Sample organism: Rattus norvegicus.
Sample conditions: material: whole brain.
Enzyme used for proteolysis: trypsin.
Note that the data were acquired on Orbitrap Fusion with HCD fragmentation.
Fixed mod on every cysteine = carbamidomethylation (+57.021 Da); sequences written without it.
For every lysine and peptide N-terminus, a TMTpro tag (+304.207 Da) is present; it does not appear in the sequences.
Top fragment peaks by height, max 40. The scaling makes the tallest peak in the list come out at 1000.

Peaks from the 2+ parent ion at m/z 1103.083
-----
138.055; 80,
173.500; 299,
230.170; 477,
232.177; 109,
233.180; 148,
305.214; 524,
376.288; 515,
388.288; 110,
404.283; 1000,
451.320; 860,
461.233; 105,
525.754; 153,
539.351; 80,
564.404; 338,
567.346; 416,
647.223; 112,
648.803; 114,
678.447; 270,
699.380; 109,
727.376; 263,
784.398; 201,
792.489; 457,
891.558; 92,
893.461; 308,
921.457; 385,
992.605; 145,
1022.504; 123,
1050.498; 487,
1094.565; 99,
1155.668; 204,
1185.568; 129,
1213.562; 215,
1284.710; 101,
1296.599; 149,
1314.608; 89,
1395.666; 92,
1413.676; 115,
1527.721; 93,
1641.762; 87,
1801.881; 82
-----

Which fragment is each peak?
{"y1": 451.320, "y2": 564.404, "y3": 678.447, "y4": 792.489, "y5": 891.558, "y6": 992.605, "y7": 1155.668, "y8": 1284.710, "y12": 1801.881, "b1": 404.283, "b2": 567.346, "b3": 727.376, "b4": 784.398, "b5": 921.457, "b6": 1050.498, "b6 2+": 525.754, "b7": 1213.562, "b8": 1314.608, "b9": 1413.676, "b10": 1527.721, "b11": 1641.762, "b8-H2O": 1296.599, "b8-H2O 2+": 648.803, "b9-H2O": 1395.666, "a1": 376.288, "a2": 539.351, "a3": 699.380, "a5": 893.461, "a6": 1022.504, "a7": 1185.568, "precursor-NH3 2+": 1094.565, "cleaved tag": 305.214}

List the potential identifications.
VYCGHEYTVNNLK
Probability correct: 99%